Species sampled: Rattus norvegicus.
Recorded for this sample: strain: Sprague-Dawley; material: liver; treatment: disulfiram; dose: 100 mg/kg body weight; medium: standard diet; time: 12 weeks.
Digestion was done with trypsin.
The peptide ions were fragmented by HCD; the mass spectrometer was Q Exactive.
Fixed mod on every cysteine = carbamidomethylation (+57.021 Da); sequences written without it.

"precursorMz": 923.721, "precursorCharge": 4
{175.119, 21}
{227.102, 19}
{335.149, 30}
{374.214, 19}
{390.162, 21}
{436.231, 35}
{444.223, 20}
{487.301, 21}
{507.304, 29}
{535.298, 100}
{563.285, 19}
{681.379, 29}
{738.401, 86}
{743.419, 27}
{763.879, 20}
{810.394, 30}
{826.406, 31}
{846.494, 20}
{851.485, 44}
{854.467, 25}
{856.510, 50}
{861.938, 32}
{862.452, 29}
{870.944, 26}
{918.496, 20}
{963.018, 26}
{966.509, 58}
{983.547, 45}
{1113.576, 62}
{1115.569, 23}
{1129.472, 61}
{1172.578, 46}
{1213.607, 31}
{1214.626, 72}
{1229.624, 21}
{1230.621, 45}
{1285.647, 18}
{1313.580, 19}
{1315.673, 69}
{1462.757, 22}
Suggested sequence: LGQHVPTLHPTSEELTIAGM[Oxidation]TFTTFDLGGHLQAR
Assignment confidence: firm
Next best: none found
Molecular formula: C163H255N45O51S
Theoretical neutral mass: 3690.8464 Da
Backbone bonds with an ion: 18 of 33
Observed mass: 3690.855 Da
Residues whose order the peaks leave open: L1-H4, P6-L8, P10-E14, L15-T16, I17-A18, G19-T21, G29-H30, Q32-A33
Fragment matches: 535.298: b5+; 738.401: y7+; 1214.626: y11+; 1315.673: y12+; 1113.576: y10+; 966.509: y9+; 983.547: b9+; 1230.621: b23-H2O++; 851.485: y8+; 436.231: b4+; 861.938: b16-H2O++; 507.304: a5+; 681.379: y6+; 870.944: b16++; 963.018: b18++; 1115.569: b21++; 1462.757: y13+; 175.119: y1+; 487.301: y4+; 763.879: b14++; 918.496: b17-H2O++; 846.494: b8+; 374.214: y3+